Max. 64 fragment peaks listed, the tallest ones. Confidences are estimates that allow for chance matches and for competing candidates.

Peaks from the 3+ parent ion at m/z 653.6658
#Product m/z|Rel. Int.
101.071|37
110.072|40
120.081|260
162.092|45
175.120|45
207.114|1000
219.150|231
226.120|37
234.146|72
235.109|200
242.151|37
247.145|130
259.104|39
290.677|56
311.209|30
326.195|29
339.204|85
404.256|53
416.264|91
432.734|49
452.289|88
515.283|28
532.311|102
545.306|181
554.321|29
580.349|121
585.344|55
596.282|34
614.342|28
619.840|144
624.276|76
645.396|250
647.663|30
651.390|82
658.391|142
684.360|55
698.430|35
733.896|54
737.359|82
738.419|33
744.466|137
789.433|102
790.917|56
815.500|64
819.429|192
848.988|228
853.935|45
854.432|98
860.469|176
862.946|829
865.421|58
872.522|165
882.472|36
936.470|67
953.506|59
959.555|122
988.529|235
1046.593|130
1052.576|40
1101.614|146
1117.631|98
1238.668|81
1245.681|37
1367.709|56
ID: SFSGNVEHLQAMIEAAVR (0.99)
Calculated monoisotopic mass: 1957.9680 Da | Error: +3.9 ppm | Explained intensity: 59% | Source protein: Pyruvate ferredoxin oxidoreductase, beta subunit (porB, Q72BR4) | Protein positions: 169-186 | Taxon: Nitratidesulfovibrio vulgaris | Residues whose order the peaks leave open: A15-V17
Annotation: 101.071 = imm. Q, 110.072 = imm. H, 120.081 = imm. F, 175.120 = y1, 207.114 = a2, 235.109 = b2, 242.151 = internal LQ, 259.104 = internal SGN, 416.264 = y4, 545.306 = y5, 619.840 = y11++, 647.663 = prec-H2O+++, 658.391 = y6, 684.360 = y12++, 733.896 = y13++, 789.433 = y7, 790.917 = y14++, 819.429 = y15++, 853.935 = y16-H2O++, 854.432 = y16-NH3++, 860.469 = y8, 862.946 = y16++, 936.470 = y17++, 988.529 = y9, 1101.614 = y10, 1238.668 = y11, 1367.709 = y12

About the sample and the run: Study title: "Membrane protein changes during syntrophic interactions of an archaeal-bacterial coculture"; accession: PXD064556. The study's record names Nitratidesulfovibrio vulgaris str. Hildenborough and Methanococcus maripaludis S2. Recorded for this sample: material: whole cells; medium: CCMA medium, anaerobic, 37 °C; time: stationary phase. Enzyme: trypsin. Measured on Orbitrap Exploris 480 (HCD).